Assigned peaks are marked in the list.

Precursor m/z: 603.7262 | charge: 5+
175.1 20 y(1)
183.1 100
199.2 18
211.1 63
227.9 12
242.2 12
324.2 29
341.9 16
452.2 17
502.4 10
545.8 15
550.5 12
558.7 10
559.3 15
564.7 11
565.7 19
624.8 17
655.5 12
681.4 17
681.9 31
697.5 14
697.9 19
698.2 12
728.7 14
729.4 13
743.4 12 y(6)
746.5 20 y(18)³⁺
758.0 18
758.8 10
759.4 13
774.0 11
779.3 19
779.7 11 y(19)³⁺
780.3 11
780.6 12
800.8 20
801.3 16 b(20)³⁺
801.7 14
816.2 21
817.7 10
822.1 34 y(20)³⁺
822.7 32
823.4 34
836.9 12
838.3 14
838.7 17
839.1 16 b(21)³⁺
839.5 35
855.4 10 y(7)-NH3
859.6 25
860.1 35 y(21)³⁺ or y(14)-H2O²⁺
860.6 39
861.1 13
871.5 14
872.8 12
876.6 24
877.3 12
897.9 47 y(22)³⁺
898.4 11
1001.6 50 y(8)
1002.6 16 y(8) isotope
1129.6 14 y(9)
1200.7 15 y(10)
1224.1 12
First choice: VKPLLQVSRQEEEM(+15.99)MAKEEELVKVR
Confidence in the match: 60%
Next best: VKPLLQVSRQEEEMM(+15.99)AKEEELVKVR 35%
Localization is not certain.
Protein's organism: Homo sapiens
Observed mass: 3013.595 Da

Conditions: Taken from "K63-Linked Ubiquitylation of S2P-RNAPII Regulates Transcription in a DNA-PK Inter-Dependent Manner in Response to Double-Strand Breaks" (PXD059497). The material is from Homo sapiens. Recorded for this sample: strain: U2OS; material: cell lysate immunoprecipitate; treatment: neocarzinostatin; time: 2 h; antibody: control IgG; extract: immunoprecipitation, on-bead digestion. The protease here was trypsin. Instrument = Orbitrap Fusion Lumos; fragmentation = HCD. MS2 resolution: low (0.5 m/z tolerance).